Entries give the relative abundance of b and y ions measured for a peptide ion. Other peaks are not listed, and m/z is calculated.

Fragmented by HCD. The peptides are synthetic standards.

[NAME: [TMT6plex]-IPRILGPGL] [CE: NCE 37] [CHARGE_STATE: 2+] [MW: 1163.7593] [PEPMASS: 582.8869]
mass/charge,I,annotation
132.102,2,y1
189.123,4,y2
286.176,74,y3
343.198,41,y4
343.254,100,b1
411.792,10,b5^2
440.307,18,b2
456.282,4,y5
488.829,9,b7^2
517.340,12,b8^2
569.366,2,y6
596.408,2,b3
725.467,1,y7
822.520,68,y8
879.598,4,b6
END

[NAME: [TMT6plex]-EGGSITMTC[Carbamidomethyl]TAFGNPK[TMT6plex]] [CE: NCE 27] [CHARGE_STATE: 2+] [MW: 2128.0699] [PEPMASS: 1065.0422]
mass/charge,I,annotation
359.213,21,b1
376.276,13,y1
473.256,6,b3
473.328,100,y2
560.288,14,b4
587.371,7,y3
644.393,29,y4
673.372,25,b5
774.419,18,b6
791.461,15,y5
862.498,7,y6
905.460,14,b7
963.546,9,y7
1006.508,9,b8
1123.577,8,y8
1224.624,10,y9
1338.623,9,b11
1456.713,7,y11
1656.756,12,b14
END

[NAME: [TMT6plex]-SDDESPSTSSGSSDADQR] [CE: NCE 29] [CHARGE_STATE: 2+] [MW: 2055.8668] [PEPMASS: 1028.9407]
mass/charge,I,annotation
175.119,6,y1
303.178,100,y2
317.202,4,b1
418.204,1,y3
432.229,18,b2
489.242,32,y4
547.256,37,b3
604.269,2,y5
676.299,19,b4
691.301,2,y6
763.331,21,b5
778.333,2,y7
835.354,3,y8
922.386,3,y9
947.416,3,b7
1009.418,4,y10
1048.463,6,b8
1110.466,2,y11
1135.495,4,b9
1197.498,2,y12
1222.527,3,b10
1279.549,2,b11
1294.551,18,y13
1366.581,4,b12
1381.583,12,y14
1453.613,2,b13
1510.625,19,y15
1568.640,21,b14
1625.652,10,y16
1740.679,3,y17
1754.704,39,b16
1882.762,4,b17
END

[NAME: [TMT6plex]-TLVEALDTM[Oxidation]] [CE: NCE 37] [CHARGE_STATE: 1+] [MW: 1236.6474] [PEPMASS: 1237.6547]
mass/charge,I,annotation
166.053,2,y1
267.101,2,y2
331.218,49,b1
444.302,83,b2
543.370,62,b3
672.413,100,b4
743.450,57,b5
856.534,14,b6
971.561,24,b7
1072.609,2,b8
END

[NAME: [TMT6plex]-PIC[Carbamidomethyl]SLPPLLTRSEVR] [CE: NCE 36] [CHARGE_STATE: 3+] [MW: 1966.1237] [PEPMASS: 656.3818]
mass/charge,I,annotation
175.119,56,y1
274.187,100,y2
327.223,1,b1
374.209,2,y6^2
403.230,2,y3
430.751,2,y7^2
440.307,16,b2
490.262,7,y4
535.819,2,y9^2
584.346,32,y10^2
600.338,14,b3
640.888,5,y11^2
684.404,7,y12^2
687.370,55,b4
739.442,6,b11^2
747.411,4,y6
764.419,18,y13^2
782.958,3,b12^2
800.454,63,b5
820.961,9,y14^2
847.479,78,b13^2
860.495,7,y7
897.013,24,b14^2
897.507,23,b6
973.579,2,y8
994.559,2,b7
1070.632,6,y9
1107.643,10,b8
1167.684,15,y10
1220.727,2,b9
1367.801,2,y12
END

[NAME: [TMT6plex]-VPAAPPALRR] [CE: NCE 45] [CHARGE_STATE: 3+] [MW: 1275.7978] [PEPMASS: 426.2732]
mass/charge,I,annotation
175.119,47,y1
306.701,16,y5^2
329.239,100,b1
355.227,7,y6^2
390.746,1,y7^2
426.291,14,b2
444.304,1,y3
474.791,2,y9^2
497.328,47,b3
515.341,3,y4
568.366,13,b4
612.394,12,y5
709.447,3,y6
END

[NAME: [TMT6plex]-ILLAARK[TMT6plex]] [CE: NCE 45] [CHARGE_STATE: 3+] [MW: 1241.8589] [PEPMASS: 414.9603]
mass/charge,I,annotation
343.254,100,b1
376.276,54,y1
394.271,3,y5^2
450.813,3,y6^2
456.338,84,b2
569.422,40,b3
640.460,17,b4
787.535,3,y5
900.619,4,y6
END

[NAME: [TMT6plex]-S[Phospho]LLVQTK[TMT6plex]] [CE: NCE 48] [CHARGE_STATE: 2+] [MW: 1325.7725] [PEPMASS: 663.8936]
mass/charge,I,annotation
376.276,100,y1
397.169,39,b1
477.323,79,y2
510.253,3,b2
605.382,48,y3
623.337,5,b3
704.450,26,y4
817.534,8,y5
930.619,5,y6
END

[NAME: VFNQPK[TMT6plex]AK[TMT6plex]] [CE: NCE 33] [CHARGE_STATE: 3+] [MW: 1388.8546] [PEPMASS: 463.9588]
mass/charge,I,annotation
247.144,11,b2
376.276,11,y1
402.789,5,y3^2
447.313,6,y2
451.315,100,y4^2
515.345,10,y5^2
572.366,40,y6^2
645.900,16,y7^2
END

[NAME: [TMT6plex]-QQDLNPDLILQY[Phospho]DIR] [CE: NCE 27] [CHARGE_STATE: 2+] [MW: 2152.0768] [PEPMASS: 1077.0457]
mass/charge,I,annotation
175.119,28,y1
288.203,100,y2
358.229,20,b1
403.230,10,y3
486.287,15,b2
601.314,81,b3
714.398,17,b4
774.318,16,y5
828.441,79,b5
887.402,25,y6
1000.486,16,y7
1040.521,59,b7
1113.570,42,y8
1153.605,15,b8
1266.689,19,b9
1325.650,60,y10
1379.773,11,b10
1439.693,15,y11
1552.777,33,y12
1865.888,20,b13
END

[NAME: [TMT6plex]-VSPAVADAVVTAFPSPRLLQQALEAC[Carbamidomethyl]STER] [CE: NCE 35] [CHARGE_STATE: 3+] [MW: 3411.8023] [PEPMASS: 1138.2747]
mass/charge,I,annotation
175.119,61,y1
329.239,93,b1
416.271,85,b2
584.361,29,b4
683.429,30,b5
723.309,32,y6
754.466,10,b6
869.493,51,b7
940.530,34,b8
978.502,20,y17^2
1039.599,29,b9
1087.555,14,y19^2
1187.613,19,y21^2
1272.666,100,y23^2
1310.752,17,b12
1330.179,12,y24^2
1345.758,17,b24^2
1365.698,26,y25^2
1405.674,19,y12
1457.820,15,b13
1499.277,59,y28^2
1542.793,51,y29^2
1619.853,22,b29^2
END

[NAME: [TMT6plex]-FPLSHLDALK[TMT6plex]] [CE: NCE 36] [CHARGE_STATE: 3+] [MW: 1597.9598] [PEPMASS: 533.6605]
mass/charge,I,annotation
376.276,34,y1
377.239,28,b1
406.237,29,b5^2
462.779,6,b6^2
463.287,8,y6^2
474.291,4,b2
489.360,27,y2
506.803,2,y7^2
520.292,44,b7^2
555.811,10,b8^2
560.397,50,y3
587.375,28,b3
611.871,6,y9^2
674.407,97,b4
675.424,100,y4
788.508,31,y5
811.466,8,b5
925.567,2,y6
END

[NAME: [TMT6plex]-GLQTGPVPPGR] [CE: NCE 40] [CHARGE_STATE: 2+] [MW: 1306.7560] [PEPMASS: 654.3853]
mass/charge,I,annotation
175.119,52,y1
232.140,4,y2
287.192,45,b1
329.193,20,y3
400.276,43,b2
426.246,100,y4
525.314,3,y5
528.334,48,b3
622.367,12,y6
629.382,24,b4
679.389,23,y7
686.403,73,b5
780.436,16,y8
783.456,16,b6
882.525,34,b7
908.495,8,y9
1021.579,5,y10
END